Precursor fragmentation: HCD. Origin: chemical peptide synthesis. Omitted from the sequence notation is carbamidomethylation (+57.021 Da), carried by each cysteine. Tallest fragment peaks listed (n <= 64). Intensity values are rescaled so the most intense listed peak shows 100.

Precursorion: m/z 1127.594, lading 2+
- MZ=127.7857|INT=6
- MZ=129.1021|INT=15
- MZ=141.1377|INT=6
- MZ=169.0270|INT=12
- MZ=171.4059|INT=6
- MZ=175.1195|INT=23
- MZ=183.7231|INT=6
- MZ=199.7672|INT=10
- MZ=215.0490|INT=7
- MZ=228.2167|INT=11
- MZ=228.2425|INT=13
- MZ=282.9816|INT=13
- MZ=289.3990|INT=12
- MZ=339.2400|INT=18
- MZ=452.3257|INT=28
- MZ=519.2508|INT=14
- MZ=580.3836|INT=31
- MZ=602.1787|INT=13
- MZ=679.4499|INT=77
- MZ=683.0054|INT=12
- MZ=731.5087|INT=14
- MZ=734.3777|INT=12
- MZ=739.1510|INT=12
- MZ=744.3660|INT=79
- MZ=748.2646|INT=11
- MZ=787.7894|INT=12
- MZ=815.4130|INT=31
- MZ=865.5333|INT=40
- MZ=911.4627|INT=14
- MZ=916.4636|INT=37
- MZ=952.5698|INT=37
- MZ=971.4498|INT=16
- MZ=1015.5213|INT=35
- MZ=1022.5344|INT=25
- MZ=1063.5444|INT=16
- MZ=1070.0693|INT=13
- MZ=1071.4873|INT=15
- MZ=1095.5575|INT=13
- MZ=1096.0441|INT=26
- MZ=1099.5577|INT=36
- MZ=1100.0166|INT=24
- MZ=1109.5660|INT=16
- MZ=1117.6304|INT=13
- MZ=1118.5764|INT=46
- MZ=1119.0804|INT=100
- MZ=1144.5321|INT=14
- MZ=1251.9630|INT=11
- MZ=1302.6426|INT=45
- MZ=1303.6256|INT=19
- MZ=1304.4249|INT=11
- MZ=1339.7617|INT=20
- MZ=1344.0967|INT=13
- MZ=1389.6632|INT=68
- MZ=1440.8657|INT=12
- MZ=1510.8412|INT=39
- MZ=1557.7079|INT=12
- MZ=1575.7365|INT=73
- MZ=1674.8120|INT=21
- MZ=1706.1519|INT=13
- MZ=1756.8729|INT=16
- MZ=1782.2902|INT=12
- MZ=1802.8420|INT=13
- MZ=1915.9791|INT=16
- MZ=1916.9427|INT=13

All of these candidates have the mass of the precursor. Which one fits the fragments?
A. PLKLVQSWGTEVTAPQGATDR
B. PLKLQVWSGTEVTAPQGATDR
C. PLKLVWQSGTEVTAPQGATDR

B, i.e. PLKLQVWSGTEVTAPQGATDR. Matched b and y ions per candidate: 16 for A, 20 for B and 16 for C.

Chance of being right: 0.99
Peak annotations:
m/z 175.1195: y1
m/z 339.2400: b3
m/z 452.3257: b4
m/z 519.2508: y5
m/z 580.3836: b5
m/z 679.4499: b6
m/z 744.3660: y7
m/z 815.4130: y8
m/z 865.5333: b7
m/z 916.4636: y9
m/z 952.5698: b8
m/z 1015.5213: y10
m/z 1022.5344: y19++
m/z 1070.0693: y20-H2O++
m/z 1118.5764: parent-H2O++
m/z 1119.0804: parent-NH3++
m/z 1302.6426: y13
m/z 1389.6632: y14
m/z 1510.8412: b14
m/z 1557.7079: y15-H2O
m/z 1575.7365: y15
m/z 1674.8120: y16
m/z 1802.8420: y17
m/z 1915.9791: y18